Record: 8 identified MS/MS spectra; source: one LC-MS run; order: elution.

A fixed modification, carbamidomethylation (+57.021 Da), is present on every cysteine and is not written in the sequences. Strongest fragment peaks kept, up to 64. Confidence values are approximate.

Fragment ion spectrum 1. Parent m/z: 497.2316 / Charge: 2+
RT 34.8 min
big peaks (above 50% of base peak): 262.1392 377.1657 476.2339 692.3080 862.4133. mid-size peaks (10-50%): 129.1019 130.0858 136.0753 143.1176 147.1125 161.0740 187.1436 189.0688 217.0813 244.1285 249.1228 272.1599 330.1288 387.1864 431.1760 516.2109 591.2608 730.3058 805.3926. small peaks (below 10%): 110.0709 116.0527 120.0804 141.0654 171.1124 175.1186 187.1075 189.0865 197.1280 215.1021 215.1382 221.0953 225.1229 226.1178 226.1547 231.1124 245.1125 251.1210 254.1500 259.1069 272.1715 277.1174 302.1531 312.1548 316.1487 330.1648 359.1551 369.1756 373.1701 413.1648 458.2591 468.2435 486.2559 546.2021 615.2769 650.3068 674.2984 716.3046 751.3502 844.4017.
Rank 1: MGITDVDDK - 99%
Peaks accounted for:
y1 147.11
y2 262.14
y3 377.17
y4 476.23
y5 591.26
y6 692.31
y7 805.39
y8 862.41
b2 189.07
b3 302.15
y1-H2O 129.10
y1-NH3 130.09
y2-H2O 244.13
y2-NH3 245.11
y3-H2O 359.16
y6-H2O 674.30
y8-H2O 844.40
a2 161.07
GI-CO internal 143.12
GI internal 171.11
DV-CO internal 187.11
IT-CO internal 187.14
TD-CO internal 189.09
IT-H2O internal 197.13
DV internal 215.10
IT internal 215.14
TD internal 217.08
GIT-H2O internal 254.15
GIT internal 272.16
ITD-H2O internal 312.15
TDV internal 316.15
DVD internal 330.13
ITD internal 330.16
GITD internal 387.19
TDVD internal 431.18

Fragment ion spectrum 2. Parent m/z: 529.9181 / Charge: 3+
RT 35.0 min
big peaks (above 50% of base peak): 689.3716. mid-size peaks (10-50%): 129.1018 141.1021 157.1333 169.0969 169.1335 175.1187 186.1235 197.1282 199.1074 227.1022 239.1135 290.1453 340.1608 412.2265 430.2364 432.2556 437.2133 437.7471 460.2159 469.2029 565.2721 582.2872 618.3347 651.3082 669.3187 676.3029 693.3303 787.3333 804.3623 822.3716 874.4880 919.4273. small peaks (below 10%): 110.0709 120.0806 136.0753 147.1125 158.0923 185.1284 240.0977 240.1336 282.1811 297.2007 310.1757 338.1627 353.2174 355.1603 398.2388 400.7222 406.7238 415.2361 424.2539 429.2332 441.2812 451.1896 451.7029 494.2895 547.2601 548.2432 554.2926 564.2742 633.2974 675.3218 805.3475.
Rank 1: THTEISPEQQFDR - 99%
Peaks accounted for:
y1 175.12
y2 290.15
y3 437.21
y4 565.27
y5 693.33
y6 822.37
y7 919.43
y7^2+ 460.22
y11^2+ 675.32
b2 239.11
b3 340.16
b4 469.20
b5 582.29
b6 669.32
y1-NH3 158.09
y4-H2O 547.26
y4-NH3 548.24
y5-NH3 676.30
y5-H2O^2+ 338.16
y6-H2O 804.36
y6-NH3 805.35
y7-NH3^2+ 451.70
b4-H2O 451.19
b5-H2O 564.27
b6-H2O 651.31
a5 554.29
PE-CO internal 199.11
PE internal 227.10
PEQ internal 355.16
immonium H 110.07
immonium F 120.08

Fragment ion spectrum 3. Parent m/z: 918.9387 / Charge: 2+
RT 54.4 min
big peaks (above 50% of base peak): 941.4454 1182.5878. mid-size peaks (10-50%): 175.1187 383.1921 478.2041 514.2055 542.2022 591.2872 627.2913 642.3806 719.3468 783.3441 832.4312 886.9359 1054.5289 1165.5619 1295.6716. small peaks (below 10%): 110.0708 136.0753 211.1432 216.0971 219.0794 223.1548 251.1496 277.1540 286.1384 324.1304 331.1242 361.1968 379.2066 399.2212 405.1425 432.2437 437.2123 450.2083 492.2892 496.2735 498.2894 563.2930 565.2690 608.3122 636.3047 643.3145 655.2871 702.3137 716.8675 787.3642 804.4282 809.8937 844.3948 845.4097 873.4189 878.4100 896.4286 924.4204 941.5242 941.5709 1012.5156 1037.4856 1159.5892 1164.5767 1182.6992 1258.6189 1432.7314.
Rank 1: M[Oxidation]AGEHIQLPGGSFGYTR - 99%
Peaks accounted for:
y1 175.12
y5 643.31
y7 787.36
y8 844.39
y9 941.45
y10 1054.53
y11 1182.59
y12 1295.67
y13 1432.73
y13^2+ 716.87
y15^2+ 809.89
b2 219.08
b4 405.14
b5 542.20
b6 655.29
b7 783.34
b8 896.43
y9-NH3 924.42
y11-H2O 1164.58
y11-NH3 1165.56
b5-CH4SO 478.20
b6-CH4SO 591.29
b7-CH4SO 719.35
b8-CH4SO 832.43
b8-H2O 878.41
a5 514.21
a6 627.29
prec-CH4SO^2+ 886.94
LP internal 211.14
HI-CO internal 223.15
HI internal 251.15
GEH internal 324.13
HIQ internal 379.21
GEHI internal 437.21
HIQL internal 492.29
immonium H 110.07
immonium Y 136.08

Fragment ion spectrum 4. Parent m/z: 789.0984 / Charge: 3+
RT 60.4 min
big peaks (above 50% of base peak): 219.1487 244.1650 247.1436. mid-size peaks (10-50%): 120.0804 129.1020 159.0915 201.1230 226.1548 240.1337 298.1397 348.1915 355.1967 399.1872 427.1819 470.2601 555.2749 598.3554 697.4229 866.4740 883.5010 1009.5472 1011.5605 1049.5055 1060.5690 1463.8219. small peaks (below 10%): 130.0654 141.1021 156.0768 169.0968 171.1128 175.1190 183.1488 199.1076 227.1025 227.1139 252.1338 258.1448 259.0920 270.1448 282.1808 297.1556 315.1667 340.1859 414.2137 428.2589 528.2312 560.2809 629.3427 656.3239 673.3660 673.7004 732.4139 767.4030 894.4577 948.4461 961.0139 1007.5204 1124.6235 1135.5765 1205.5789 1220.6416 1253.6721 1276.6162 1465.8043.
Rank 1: FVTPAEEKPIEIQWVKPEPK - 99%
Peaks accounted for:
y2 244.17
y4 470.26
y5 598.36
y6 697.42
y7 883.50
y8 1011.56
y12 1463.82
y12^2+ 732.41
y16^2+ 961.01
y17^2+ 1009.55
y17^3+ 673.37
b2 247.14
b3 348.19
y1-H2O 129.10
y2-H2O 226.15
y3-H2O 355.20
y7-NH3 866.47
a2 219.15
PA-CO internal 141.10
PA internal 169.10
TP-CO internal 171.11
TP internal 199.11
VT internal 201.12
PE internal 227.10
EK-H2O internal 240.13
TPA-H2O internal 252.13
EK internal 258.14
EE internal 259.09
TPA internal 270.14
PAE internal 298.14
PIE internal 340.19
TPAE internal 399.19
QWV internal 414.21
PAEE internal 427.18
PAEEK internal 555.27
PIEIQW internal 767.40
immonium F 120.08
immonium W 159.09
y17^3+ 13C 673.70

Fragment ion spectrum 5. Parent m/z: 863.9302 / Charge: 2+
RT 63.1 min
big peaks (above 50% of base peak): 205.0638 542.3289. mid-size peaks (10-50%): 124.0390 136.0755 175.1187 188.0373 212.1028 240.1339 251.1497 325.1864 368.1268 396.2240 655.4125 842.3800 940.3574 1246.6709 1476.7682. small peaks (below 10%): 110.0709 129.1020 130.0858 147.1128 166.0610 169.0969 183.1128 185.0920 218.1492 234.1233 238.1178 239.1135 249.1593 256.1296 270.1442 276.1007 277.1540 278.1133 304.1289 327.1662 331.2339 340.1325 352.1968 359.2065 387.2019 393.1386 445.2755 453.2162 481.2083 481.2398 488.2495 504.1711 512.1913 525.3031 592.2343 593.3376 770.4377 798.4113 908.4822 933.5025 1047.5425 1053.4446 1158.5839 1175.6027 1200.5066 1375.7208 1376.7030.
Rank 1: GM[Oxidation]YLAQNYDIPNLAK - 99%
Peaks accounted for:
y1 147.11
y2 218.15
y3 331.23
y4 445.28
y5 542.33
y6 655.41
y7 770.44
y8 933.50
y9 1047.54
y10 1175.60
b2 205.06
b3 368.13
b4 481.21
y1-H2O 129.10
y1-NH3 130.09
y5-NH3 525.30
y10-NH3 1158.58
b3-CH4SO 304.13
b5-CH4SO 488.25
a3 340.13
a4 453.22
PN internal 212.10
YL-CO internal 249.16
YL internal 277.15
NY internal 278.11
IPN internal 325.19
NYD internal 393.14
PNLA internal 396.22
immonium Y 136.08

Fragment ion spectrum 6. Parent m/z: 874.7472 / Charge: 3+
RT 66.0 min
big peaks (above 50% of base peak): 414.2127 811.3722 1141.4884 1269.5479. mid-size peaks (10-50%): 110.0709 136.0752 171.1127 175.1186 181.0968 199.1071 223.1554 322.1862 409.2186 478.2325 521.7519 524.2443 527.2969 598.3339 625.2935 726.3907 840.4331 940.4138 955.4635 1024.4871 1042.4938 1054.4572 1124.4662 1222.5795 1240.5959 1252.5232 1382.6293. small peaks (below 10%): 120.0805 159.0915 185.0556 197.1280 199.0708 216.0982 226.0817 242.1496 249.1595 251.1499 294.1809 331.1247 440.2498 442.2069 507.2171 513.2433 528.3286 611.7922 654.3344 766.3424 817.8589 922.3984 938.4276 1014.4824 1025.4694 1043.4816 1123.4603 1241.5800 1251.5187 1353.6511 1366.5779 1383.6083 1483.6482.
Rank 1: LYHIAQNDSPTLQSNEWTDSFR - 99%
Peaks accounted for:
y1 175.12
y2 322.19
y3 409.22
y4 524.24
y5 625.29
y6 811.37
y7 940.41
y8 1054.46
y9 1141.49
y10 1269.55
y11 1382.63
b3 414.21
b4 527.30
b5 598.33
b6 726.39
b7 840.43
b8 955.46
b8^2+ 478.23
b9 1042.49
b9^2+ 521.75
b11 1240.60
y4-NH3 507.22
y7-H2O 922.40
y9-NH3 1124.47
y10-NH3 1252.52
b8-NH3 938.43
b9-H2O 1024.49
b9-NH3 1025.47
b11-H2O 1222.58
b11-H2O^2+ 611.79
a2 249.16
PT-CO internal 171.11
PT-H2O internal 181.10
PT internal 199.11
QS internal 216.10
HI-CO internal 223.16
LQ internal 242.15
HI internal 251.15
SNE internal 331.12
PTLQ internal 440.25
immonium H 110.07
immonium F 120.08
immonium Y 136.08
immonium W 159.09

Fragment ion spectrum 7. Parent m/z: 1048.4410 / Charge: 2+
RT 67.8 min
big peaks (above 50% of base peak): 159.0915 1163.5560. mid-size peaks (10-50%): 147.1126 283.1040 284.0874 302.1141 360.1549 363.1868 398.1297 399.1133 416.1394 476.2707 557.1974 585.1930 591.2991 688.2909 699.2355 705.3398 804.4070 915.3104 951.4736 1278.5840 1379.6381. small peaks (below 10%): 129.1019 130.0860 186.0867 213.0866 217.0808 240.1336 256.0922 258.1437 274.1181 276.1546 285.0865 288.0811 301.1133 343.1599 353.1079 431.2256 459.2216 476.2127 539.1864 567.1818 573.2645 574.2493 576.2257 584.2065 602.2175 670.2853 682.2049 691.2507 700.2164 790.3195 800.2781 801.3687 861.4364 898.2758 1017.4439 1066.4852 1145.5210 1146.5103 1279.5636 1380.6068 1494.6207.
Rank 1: QGDDWDTDPDFVNDISEK - 99%
Peaks accounted for:
y1 147.11
y2 276.15
y3 363.19
y4 476.27
y5 591.30
y6 705.34
y7 804.41
y8 951.47
y10 1163.56
y11 1278.58
y12 1379.64
b2 186.09
b3 301.11
b4 416.14
b5 602.22
y1-H2O 129.10
y1-NH3 130.09
y2-H2O 258.14
b3-H2O 283.10
b3-NH3 284.09
b4-H2O 398.13
b4-NH3 399.11
b5-H2O 584.21
b5-NH3 585.19
b6-H2O 699.24
b6-NH3 700.22
b7-H2O 800.28
b8-H2O 915.31
DP internal 213.09
DT internal 217.08
DW-CO internal 274.12
GDD internal 288.08
DW internal 302.11
NDI internal 343.16
PDF internal 360.15
PDFV internal 459.22
DFVN internal 476.21
PDFVN internal 573.26
PDFVND internal 688.29
immonium W 159.09

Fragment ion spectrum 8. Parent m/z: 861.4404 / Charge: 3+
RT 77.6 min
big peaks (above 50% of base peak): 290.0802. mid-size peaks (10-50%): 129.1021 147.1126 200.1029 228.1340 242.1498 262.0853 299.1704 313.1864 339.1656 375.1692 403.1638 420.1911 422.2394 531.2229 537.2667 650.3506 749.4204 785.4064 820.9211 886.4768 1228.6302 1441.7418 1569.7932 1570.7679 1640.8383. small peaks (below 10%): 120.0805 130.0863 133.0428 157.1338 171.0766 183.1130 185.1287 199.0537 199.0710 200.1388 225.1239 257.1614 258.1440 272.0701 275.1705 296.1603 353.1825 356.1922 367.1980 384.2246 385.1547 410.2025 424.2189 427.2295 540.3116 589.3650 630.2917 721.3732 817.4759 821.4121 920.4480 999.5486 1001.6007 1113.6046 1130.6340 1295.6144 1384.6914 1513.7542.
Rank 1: CEIQVQALAGAGGVDNLHVLDFQK - 99%
Peaks accounted for:
y1 147.11
y2 275.17
y3 422.24
y4 537.27
y5 650.35
y6 749.42
y7 886.48
y9 1113.60
y10 1228.63
y13 1441.74
y13^2+ 721.37
y15 1569.79
y15^2+ 785.41
y16 1640.84
y16^2+ 820.92
b2 290.08
b3 403.16
b4 531.22
b5 630.29
y1-H2O 129.10
y1-NH3 130.09
y2-H2O 257.16
y2-NH3 258.14
b2-H2O 272.07
b3-H2O 385.15
a1 133.04
a2 262.09
a3 375.17
AL-CO internal 157.13
AL internal 185.13
QA internal 200.10
QV-CO internal 200.14
QV internal 228.13
IQ internal 242.15
VQA internal 299.17
QAL internal 313.19
QVQ internal 356.19
QALA internal 384.22
QVQA internal 427.23
immonium F 120.08

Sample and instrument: Sampled organism(s): Homo sapiens. Recorded for this sample: clinical group: histologically normal; time: adult; material: B cells; extract: basic reversed-phase peptide fractionation; method: basic reversed-phase fractionation, LTQ Orbitrap Elite; fraction: 17. How were the ions fragmented? By HCD.